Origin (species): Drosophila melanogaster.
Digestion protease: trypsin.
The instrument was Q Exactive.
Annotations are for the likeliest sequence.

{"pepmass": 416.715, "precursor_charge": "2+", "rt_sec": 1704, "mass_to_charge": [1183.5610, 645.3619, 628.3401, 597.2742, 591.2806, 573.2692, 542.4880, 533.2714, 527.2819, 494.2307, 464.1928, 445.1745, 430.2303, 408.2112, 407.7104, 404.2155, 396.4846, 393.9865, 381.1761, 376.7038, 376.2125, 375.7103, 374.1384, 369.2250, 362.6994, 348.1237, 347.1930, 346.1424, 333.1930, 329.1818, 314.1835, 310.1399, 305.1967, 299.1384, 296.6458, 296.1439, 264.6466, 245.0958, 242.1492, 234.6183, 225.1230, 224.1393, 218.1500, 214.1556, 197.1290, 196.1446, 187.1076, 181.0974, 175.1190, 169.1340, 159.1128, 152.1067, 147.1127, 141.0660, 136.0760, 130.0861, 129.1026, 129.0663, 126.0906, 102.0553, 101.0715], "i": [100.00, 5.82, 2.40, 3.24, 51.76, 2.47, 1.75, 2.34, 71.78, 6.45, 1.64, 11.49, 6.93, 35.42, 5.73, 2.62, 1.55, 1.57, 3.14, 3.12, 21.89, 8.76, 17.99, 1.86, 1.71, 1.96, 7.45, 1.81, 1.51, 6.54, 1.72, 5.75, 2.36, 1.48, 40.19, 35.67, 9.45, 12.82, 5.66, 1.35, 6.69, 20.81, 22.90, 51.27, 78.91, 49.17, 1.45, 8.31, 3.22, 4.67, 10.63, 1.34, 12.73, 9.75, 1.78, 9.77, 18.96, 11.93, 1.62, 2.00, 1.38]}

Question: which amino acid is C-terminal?
Lysine (K)

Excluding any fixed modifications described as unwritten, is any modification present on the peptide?
Yes, it carries oxidation on M4.

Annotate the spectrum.
147.1127 = y1 +K, 218.1500 = y2 +A, 347.1930 = y3 +E, 494.2307 = y4 +M[Oxidation], 591.2806 = y5 +P, 296.1439 = y5^2+, 242.1492 = b2 +QL, 129.1026 = y1-H2O, 130.0861 = y1-NH3, 329.1818 = y3-H2O, 430.2303 = y4-CH4SO, 527.2819 = y5-CH4SO, 573.2692 = y5-H2O, 224.1393 = b2-H2O, 225.1230 = b2-NH3, 597.2742 = b5-H2O, 101.0715 = a1, 214.1556 = a2, 407.7104 = parent-H2O^2+, 348.1237 = M[Oxidation]EA internal, 374.1384 = PM[Oxidation]E internal, 445.1745 = PM[Oxidation]EA internal, 102.0553 = imm(E)

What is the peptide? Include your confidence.
QLPM[Oxidation]EAK
Reliability: 99%
Alternative assignments: none close

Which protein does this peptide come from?
Male fertility factor kl3 (kl-3, A8Y5B7), residues 1619 to 1625.

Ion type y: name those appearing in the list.
y1, y2, y3, y4 and y5.

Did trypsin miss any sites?
Zero missed sites.

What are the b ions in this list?
b2.